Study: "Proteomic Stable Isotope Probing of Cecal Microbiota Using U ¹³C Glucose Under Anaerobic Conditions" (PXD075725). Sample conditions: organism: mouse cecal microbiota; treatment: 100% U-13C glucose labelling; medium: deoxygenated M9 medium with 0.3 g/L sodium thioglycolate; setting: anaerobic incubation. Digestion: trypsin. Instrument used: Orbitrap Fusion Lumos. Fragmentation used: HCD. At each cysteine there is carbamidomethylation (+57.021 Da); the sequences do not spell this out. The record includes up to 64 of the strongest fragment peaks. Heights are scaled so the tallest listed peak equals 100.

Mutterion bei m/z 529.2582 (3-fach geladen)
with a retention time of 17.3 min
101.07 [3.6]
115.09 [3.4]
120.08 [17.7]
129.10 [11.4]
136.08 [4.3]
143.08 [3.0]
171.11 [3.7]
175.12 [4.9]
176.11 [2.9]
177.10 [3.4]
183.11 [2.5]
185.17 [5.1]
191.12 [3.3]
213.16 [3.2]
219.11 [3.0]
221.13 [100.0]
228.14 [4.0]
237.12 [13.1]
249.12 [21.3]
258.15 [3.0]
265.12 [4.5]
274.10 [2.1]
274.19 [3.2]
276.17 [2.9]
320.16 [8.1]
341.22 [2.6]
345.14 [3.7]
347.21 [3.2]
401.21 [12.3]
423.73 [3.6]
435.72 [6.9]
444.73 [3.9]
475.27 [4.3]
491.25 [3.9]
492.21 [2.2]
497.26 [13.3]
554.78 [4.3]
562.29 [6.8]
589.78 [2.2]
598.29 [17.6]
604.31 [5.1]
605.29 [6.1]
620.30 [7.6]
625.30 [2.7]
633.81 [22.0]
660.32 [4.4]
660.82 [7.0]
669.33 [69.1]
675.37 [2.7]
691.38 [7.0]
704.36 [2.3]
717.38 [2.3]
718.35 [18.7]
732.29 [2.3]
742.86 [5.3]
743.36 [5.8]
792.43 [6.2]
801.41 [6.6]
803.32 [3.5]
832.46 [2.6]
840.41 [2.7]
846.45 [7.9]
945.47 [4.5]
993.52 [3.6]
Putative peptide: TFAASDFKNEQTAR
Estimated confidence: 99%
Could also be: none
PTMs: none; Error: -0.3 ppm; Share of listed intensity explained: 70%; Cleavages seen: 12 of 13; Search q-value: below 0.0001; Neutral mass: 1584.753 Da; Stretches of unproven order: T12-A13
Fragment assignments: immonium Q (101.07), AA-CO internal (115.09), immonium F (120.08), AA internal (143.08), y1+ (175.12), FA-CO internal (191.12), FA internal (219.11), a2+ (221.13), b2+ (249.12), ASD internal (274.10), FK internal (276.17), b3+ (320.16), AASD internal (345.14), y3+ (347.21), y7++ (423.73), y4+ (475.27), y8++ (497.26), y9++ (554.78), y10-NH3++ (589.78), y10++ (598.29), y5+ (604.31), y11-NH3++ (625.30), y11++ (633.81), y12-H2O++ (660.32), y12-NH3++ (660.82), y12++ (669.33), y6+ (718.35), y13++ (742.86), y13++ iso1 (743.36), y7+ (846.45), y8+ (993.52)
Probably co-isolated: IGSPVSDEVR (2+), giving b2+ (171.11), b3+ (258.15), y2+ (274.19), y5+ (605.29), y6+ (704.36), y7+ (801.41), y9+ (945.47)